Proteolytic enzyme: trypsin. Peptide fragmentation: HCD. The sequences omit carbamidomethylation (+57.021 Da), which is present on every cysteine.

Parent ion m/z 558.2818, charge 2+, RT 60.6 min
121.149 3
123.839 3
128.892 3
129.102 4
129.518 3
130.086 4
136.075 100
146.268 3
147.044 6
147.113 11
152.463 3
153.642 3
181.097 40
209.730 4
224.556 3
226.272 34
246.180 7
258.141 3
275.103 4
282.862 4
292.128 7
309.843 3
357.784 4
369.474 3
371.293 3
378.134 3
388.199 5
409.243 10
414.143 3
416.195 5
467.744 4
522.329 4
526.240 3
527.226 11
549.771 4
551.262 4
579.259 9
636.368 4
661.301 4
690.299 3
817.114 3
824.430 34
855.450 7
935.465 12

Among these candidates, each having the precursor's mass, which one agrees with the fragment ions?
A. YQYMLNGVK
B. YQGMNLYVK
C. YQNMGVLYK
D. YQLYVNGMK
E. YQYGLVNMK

B. Matched b and y ions: 4 for A, 7 for B, 4 for C, 3 for D and 3 for E.

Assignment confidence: 99%
Fragment ions: 136.075 = imm(Y); 824.430 = y7; 935.465 = y8-NH3; 147.113 = y1; 409.243 = y3; 292.128 = b2; 246.180 = y2; 416.195 = internal GMNL; 130.086 = y1-NH3; 129.102 = y1-H2O; 549.771 = parent-NH3++; 522.329 = y4; 636.368 = y5; 275.103 = b2-NH3